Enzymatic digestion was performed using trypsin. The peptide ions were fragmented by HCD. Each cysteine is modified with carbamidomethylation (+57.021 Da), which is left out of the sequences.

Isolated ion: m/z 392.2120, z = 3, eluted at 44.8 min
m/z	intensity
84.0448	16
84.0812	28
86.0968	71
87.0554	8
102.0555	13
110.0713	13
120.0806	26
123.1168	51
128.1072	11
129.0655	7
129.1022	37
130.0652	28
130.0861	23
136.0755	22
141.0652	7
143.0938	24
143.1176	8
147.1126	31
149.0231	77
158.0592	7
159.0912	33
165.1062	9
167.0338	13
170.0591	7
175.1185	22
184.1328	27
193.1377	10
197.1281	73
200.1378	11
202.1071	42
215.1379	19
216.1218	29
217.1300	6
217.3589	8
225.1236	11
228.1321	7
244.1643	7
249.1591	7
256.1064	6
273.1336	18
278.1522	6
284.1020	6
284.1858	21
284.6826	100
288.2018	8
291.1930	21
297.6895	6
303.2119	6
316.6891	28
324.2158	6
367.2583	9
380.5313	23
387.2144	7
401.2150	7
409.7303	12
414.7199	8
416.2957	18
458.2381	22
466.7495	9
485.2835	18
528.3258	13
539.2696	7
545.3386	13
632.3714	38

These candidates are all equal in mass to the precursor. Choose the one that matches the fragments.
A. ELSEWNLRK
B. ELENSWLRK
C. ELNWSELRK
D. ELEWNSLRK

Answer: C, ELNWSELRK.

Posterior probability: 99%
Peaks accounted for: 84.0448 [immonium E-H2O], 84.0812 [immonium K-NH3], 86.0968 [immonium L/I], 87.0554 [immonium N], 102.0555 [a1], 129.1022 [y1-H2O], 130.0861 [y1-NH3], 147.1126 [y1], 159.0912 [immonium W], 200.1378 [y3-NH3^2+], 215.1379 [a2], 225.1236 [b2-H2O], 303.2119 [y2], 316.6891 [y5^2+], 401.2150 [y6-NH3^2+], 409.7303 [y6^2+], 416.2957 [y3], 458.2381 [y7-NH3^2+], 466.7495 [y7^2+], 545.3386 [y4], 632.3714 [y5]